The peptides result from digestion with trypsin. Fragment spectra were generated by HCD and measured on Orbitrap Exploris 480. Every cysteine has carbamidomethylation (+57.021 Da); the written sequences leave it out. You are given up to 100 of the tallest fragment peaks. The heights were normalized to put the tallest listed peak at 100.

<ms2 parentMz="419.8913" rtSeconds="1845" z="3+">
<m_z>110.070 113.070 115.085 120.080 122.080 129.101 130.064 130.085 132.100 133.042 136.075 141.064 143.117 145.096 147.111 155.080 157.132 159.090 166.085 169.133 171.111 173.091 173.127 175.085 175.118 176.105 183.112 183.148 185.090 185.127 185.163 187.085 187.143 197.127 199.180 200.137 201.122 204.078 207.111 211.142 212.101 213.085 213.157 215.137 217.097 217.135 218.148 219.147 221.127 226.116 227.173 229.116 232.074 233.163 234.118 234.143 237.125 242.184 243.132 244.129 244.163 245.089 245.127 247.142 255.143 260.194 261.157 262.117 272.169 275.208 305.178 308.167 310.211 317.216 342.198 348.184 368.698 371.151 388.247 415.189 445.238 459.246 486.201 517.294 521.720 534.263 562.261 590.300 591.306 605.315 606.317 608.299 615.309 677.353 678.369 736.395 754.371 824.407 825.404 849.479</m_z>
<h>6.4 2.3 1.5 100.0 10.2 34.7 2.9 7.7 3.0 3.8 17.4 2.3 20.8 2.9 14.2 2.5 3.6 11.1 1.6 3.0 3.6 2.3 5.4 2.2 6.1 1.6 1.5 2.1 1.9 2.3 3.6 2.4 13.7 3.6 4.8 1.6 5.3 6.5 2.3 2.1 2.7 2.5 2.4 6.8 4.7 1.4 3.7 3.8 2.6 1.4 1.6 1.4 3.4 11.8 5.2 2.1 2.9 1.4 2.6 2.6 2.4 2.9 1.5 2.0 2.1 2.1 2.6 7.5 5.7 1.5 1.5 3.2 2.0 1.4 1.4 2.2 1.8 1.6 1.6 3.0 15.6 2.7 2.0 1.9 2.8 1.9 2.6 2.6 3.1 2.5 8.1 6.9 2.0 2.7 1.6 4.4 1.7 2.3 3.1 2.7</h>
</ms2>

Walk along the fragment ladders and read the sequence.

At charge 3+, a precursor m/z of 419.8913 gives a neutral mass of 1256.652 Da.

The y-ion series, read from the C-terminus, with a start of 19.018 (water plus a proton):
y1 147.111: +128.093 = K
y2 234.143: +87.032 = S
y3 348.184: +114.041 = N
y4 445.238: +97.054 = P
y5 608.299: +163.061 = Y
y6 736.395: +128.096 = K
y7 849.479: +113.084 = L/I
Spacing between the final y ion and MH+: 408.18 = an open gap

Combined: [408.18]LKYPNSK. These steps give only the mass of each gap. Read L as L or I.

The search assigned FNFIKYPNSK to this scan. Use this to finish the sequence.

408.18 = FNF (calculated 408.180)
Total: 1256.655 Da calculated, 1256.652 Da from the precursor.

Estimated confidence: high, 99%
Peak identities: 120.080 immonium F, 129.101 y1-H2O, 130.085 y1-NH3, 136.075 immonium Y, 147.111 y1, 166.085 y3-NH3 2+, 234.118 a2, 234.143 y2, 245.089 b2-NH3, 262.117 b2, 348.184 y3, 368.698 y6 2+, 445.238 y4, 608.299 y5, 736.395 y6, 849.479 y7